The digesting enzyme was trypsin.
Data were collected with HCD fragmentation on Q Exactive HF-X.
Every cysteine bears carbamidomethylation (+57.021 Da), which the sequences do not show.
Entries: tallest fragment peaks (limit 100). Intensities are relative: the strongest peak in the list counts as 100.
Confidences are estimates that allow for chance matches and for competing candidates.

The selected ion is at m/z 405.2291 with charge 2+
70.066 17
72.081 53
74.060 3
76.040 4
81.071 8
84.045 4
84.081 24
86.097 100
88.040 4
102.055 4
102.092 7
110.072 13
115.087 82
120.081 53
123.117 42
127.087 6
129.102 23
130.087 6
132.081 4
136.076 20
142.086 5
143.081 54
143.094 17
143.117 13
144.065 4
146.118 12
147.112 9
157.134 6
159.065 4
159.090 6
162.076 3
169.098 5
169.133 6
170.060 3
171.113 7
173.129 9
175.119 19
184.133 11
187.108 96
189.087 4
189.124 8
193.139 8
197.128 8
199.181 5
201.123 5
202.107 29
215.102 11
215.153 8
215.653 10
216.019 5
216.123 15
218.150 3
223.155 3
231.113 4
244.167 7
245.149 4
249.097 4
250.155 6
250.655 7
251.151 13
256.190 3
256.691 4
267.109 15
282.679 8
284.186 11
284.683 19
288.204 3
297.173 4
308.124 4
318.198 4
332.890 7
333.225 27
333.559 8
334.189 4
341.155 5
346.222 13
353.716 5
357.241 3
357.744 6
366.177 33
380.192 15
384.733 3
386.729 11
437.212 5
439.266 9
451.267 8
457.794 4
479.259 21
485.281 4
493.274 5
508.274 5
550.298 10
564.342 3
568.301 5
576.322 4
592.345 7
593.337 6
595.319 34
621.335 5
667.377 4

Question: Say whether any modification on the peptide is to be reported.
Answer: No, none.

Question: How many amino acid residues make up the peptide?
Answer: Its length is 8 residues.

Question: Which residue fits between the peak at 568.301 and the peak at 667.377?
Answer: The gap comes to 99.076. The residue that fits is valine (V), residue mass 99.068.

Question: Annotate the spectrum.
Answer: {"76.04": "y1", "189.12": "y2", "439.27": "y4", "568.30": "y5", "667.38": "y6", "334.19": "y6^2", "143.08": "b2", "621.34": "b6", "171.11": "y2-18", "550.30": "y5-18", "115.09": "a2", "593.34": "a6", "366.18": "VEH internal", "380.19": "EHL internal", "437.21": "AVEH internal", "479.26": "VEHL internal", "493.27": "EHLL internal", "72.08": "immonium V", "84.05": "immonium E-18", "86.10": "immonium L/I", "102.06": "immonium E", "110.07": "immonium H"}

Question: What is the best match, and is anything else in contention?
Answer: AAVEHLLG
P(correct): 0.98

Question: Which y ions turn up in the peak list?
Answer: y1, y2, y4, y5 and y6.

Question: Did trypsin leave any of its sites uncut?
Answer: Missed cleavages: none.

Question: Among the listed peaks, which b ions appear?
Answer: b2 and b6.

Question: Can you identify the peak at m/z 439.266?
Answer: The peak at m/z 439.266 is assigned to y4, which represents the last 4 residues (HLLG), charge 1+.